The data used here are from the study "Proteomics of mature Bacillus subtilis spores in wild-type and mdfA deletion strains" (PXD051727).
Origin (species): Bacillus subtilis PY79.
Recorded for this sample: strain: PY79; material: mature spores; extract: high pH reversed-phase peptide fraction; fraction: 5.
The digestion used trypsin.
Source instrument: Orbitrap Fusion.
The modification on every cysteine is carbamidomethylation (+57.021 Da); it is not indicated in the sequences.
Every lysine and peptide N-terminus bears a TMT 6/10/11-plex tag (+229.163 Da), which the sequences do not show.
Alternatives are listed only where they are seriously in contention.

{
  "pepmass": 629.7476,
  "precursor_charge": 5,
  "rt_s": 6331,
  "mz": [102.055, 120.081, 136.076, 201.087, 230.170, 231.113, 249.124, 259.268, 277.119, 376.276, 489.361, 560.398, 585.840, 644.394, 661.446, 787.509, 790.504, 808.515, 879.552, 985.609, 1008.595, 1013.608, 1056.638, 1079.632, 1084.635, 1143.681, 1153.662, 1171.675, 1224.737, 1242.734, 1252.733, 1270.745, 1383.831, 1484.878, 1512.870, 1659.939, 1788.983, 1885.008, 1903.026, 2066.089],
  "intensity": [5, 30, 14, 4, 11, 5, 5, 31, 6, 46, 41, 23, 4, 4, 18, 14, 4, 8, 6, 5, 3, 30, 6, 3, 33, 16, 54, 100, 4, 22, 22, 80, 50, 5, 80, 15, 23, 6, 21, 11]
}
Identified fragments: y(1) = 376.276, y(2) = 489.361, y(3) = 560.398, y(4) = 661.446, y(5) = 808.515, y(6) = 879.552, y(7) = 1008.595, y(8) = 1079.632, b(3) = 787.509, b(5) = 1013.608, b(6) = 1084.635, b(7) = 1171.675, b(8) = 1270.745, b(9) = 1383.831, b(10) = 1512.870, b(11) = 1659.939, b(12) = 1788.983, b(13) = 1903.026, b(14) = 2066.089, y(5)-H2O = 790.504, b(7)-H2O = 1153.662, b(8)-H2O = 1252.733, b(13)-H2O = 1885.008, a(5) = 985.609, a(7) = 1143.681, a(10) = 1484.878, internal EA = 201.087, internal FT-H2O = 231.113, internal FT = 249.124, internal EF = 277.119, immonium E = 102.055, immonium F = 120.081, immonium Y = 136.076, whole tag = 230.170
Top candidate: EKAPEASVLEFENYAEAFTALK [99%]
Molecular formula: C136[13C]12H229N28[15N]3O43
Calculated mass: 3143.6999 Da
Precursor error: +0.5 ppm
Bonds covered: 18 of 21
Organism: Bacillus subtilis
Observed mass: 3143.702 Da
Order not shown by the fragments: E1-A3, P4-E5